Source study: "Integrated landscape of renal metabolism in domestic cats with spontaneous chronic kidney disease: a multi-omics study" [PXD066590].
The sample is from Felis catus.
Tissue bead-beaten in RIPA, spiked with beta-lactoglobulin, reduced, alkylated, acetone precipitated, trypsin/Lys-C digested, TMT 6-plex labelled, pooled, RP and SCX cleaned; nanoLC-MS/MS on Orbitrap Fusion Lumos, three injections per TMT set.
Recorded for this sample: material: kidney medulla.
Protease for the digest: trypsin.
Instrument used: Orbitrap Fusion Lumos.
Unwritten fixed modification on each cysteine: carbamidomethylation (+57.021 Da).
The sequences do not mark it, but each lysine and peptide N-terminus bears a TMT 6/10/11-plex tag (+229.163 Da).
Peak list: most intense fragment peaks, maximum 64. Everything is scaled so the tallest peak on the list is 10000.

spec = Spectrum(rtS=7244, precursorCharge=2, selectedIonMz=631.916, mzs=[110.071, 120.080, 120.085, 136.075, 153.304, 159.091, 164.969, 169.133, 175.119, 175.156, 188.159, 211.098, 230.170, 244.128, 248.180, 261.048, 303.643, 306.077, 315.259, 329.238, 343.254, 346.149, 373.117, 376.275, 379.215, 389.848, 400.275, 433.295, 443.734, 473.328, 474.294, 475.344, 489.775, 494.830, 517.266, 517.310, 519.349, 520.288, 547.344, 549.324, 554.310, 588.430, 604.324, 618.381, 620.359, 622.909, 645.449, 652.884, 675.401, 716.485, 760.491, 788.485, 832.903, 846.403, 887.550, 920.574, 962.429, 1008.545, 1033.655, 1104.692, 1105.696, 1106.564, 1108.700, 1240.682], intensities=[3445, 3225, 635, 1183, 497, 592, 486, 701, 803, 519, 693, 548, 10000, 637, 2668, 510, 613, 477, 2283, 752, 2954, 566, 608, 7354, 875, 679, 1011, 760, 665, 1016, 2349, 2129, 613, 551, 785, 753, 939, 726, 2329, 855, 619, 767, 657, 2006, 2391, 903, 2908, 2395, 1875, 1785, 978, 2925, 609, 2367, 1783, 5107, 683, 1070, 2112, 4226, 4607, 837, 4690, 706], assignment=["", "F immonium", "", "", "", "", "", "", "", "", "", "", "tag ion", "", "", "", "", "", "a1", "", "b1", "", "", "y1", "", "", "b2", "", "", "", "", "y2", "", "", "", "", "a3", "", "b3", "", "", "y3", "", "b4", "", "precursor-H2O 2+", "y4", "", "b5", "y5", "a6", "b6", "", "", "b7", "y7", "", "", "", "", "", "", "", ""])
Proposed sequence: LGFAGLVK - 0.99
Chemical formula: C55[13C]8H105N11[15N]2O13
Calculated monoisotopic mass: 1261.8164 Da
Explained intensity: 49%
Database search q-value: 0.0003
Order not shown by the fragments: none